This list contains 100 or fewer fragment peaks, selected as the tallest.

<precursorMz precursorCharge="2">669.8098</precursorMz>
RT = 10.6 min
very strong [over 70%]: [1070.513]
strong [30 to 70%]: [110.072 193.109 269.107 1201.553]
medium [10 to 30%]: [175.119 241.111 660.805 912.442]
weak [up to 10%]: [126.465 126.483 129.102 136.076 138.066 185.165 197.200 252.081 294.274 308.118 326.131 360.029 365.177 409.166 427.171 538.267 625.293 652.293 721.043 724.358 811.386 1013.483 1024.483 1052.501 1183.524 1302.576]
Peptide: HMGTTSVSYAER (near certain)
Mass error: +1.2 ppm; Cleavages seen: 9 of 11; Protein match: Rho-GTPase-activating protein 8 (SMACR_06590, A0A8S9A0T3); Protein positions: 247-258; Precursor neutral mass: 1337.605 Da
Fragment assignments:
  175.119 y1
  538.267 y4
  625.293 y5
  724.358 y6
  811.386 y7
  912.442 y8
  1013.483 y9
  1070.513 y10
  1201.553 y11
  269.107 b2
  326.131 b3
  427.171 b4
  1052.501 y10-H2O
  1183.524 y11-H2O
  308.118 b3-H2O
  409.166 b4-H2O
  241.111 a2
  660.805 parent-H2O(2+)
  110.072 H immonium
  136.076 Y immonium

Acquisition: The specimen is from Sordaria macrospora. Experimental condition: strain: R19027 (wild type); genotype: wild type; genome: PRJNA391581; material: mycelium; time: 7 days; medium: BMM liquid medium; method: trypsin digestion, pH 8. Proteins were cut into peptides with trypsin.